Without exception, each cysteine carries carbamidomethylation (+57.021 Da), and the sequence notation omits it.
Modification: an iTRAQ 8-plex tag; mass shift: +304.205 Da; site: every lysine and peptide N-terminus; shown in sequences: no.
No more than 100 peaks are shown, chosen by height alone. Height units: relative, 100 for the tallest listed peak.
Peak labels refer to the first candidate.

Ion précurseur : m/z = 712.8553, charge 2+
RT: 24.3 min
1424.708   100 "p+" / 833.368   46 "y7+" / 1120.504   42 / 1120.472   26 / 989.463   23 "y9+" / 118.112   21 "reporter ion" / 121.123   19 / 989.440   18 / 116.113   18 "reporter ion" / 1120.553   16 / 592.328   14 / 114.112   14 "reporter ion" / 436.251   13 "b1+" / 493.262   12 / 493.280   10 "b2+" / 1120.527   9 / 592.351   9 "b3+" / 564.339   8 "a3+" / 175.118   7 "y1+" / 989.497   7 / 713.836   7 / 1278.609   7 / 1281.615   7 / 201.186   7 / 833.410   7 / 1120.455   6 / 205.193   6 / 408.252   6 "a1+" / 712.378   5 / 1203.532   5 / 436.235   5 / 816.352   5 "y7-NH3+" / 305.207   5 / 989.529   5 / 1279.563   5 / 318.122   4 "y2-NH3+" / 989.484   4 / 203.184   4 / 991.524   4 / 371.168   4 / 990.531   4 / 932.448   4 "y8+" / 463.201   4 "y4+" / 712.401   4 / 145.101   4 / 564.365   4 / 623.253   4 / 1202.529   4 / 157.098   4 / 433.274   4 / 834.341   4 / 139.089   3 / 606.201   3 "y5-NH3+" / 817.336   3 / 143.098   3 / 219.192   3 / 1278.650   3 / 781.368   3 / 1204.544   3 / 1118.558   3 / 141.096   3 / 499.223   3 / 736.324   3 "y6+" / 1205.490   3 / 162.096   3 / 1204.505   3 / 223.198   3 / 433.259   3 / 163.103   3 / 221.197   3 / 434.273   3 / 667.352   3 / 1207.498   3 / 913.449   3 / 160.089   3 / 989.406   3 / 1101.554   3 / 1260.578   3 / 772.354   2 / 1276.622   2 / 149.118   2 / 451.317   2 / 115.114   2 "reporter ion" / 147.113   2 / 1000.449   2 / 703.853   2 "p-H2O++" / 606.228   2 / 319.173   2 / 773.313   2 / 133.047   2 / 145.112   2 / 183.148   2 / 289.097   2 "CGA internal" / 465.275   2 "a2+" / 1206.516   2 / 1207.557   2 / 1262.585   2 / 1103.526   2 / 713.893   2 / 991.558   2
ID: MGVPICGACR
Confidence: confident
Alternatives: -
Calculated mass: 1423.7041 Da; Precursor mass error: -5.6 ppm; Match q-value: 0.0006; Residues whose order the peaks leave open: I5-C6, G7-C9

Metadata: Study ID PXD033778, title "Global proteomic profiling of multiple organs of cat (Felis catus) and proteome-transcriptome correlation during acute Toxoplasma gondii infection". The sample derives from Felis catus. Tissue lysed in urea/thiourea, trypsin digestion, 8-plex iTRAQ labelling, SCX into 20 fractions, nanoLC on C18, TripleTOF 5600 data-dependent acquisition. Sample conditions: time: 7 days post-infection. For digestion, trypsin was used. Acquired on TripleTOF 5600.